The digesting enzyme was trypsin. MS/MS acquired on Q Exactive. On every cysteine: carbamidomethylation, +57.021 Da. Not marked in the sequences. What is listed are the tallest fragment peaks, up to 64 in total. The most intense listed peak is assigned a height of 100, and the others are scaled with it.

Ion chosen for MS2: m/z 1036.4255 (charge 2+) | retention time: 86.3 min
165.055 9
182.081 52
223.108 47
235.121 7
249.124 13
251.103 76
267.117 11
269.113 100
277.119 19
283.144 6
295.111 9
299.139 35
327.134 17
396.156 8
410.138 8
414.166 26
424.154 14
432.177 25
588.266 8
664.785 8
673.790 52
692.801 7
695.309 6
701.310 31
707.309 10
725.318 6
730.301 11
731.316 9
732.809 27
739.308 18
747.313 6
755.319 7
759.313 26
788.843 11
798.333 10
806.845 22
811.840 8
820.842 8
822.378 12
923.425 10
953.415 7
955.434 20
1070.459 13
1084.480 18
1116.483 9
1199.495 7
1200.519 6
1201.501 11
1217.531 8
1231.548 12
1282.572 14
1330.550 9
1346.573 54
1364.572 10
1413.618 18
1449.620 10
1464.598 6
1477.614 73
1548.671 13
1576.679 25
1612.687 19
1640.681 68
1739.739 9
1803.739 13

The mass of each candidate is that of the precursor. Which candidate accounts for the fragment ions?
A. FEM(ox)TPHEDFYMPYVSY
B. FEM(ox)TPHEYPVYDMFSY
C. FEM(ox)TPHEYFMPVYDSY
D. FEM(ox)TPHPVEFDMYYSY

D - FEM(ox)TPHPVEFDMYYSY. Match counts for b and y ions: 6 for A, 6 for B, 6 for C and 16 for D.

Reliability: 95%
Peak annotations:
y1: 182.081
y2: 269.113
y3: 432.177
b2: 277.119
b3: 424.154
b6: 759.313
b8: 955.434
b9: 1084.480
b10: 1231.548
b11: 1346.573
b11++: 673.790
b12: 1477.614
b12++: 739.308
b13: 1640.681
b13++: 820.842
b14: 1803.739
y2-H2O: 251.103
y3-H2O: 414.166
b11-CH4SO: 1282.572
b11-H2O++: 664.785
b12-CH4SO: 1413.618
b12-H2O++: 730.301
b13-CH4SO: 1576.679
b13-H2O++: 811.840
b14-CH4SO: 1739.739
a2: 249.124
a3: 396.156
a6: 731.316
a12: 1449.620
a13: 1612.687
int PH: 235.121
int MY-CO: 267.117
int MY: 295.111
int YY-CO: 299.139
int YY: 327.134
int DMY: 410.138
int PVEFD: 588.266